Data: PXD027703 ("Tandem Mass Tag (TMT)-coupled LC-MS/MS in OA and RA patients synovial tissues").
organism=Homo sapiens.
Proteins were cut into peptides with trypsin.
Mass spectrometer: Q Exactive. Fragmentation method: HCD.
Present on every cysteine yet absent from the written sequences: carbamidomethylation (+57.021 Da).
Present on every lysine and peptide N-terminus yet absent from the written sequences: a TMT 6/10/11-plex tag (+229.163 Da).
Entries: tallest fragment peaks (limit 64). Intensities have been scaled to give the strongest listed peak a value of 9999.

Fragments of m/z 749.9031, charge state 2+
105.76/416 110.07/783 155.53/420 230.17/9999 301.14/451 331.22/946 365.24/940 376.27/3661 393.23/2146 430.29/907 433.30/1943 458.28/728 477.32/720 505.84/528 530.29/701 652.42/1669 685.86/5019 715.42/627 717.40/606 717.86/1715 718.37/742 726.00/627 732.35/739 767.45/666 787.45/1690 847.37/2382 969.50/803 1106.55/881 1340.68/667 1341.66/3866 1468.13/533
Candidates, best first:
1. YHSDDYIK: 99%
Modifications: only the fixed ones
Molecular formula: C63[13C]8H105N13[15N]2O20
Monoisotopic mass: 1497.7869 Da
Explained intensity: 52%
Cleavages seen: 5 of 7
Source protein: Histone deacetylase 1 (HDAC1, Q13547)
Observed mass: 1497.792 Da
Residues whose order the peaks leave open: S3-D4, Y6-I7
Identified fragments: 110.07 immonium H, 230.17 whole tag, 365.24 a1, 376.27 y1, 393.23 b1, 530.29 b2, 652.42 y3, 732.35 b4, 767.45 y4, 847.37 b5, 969.50 y6, 1106.55 y7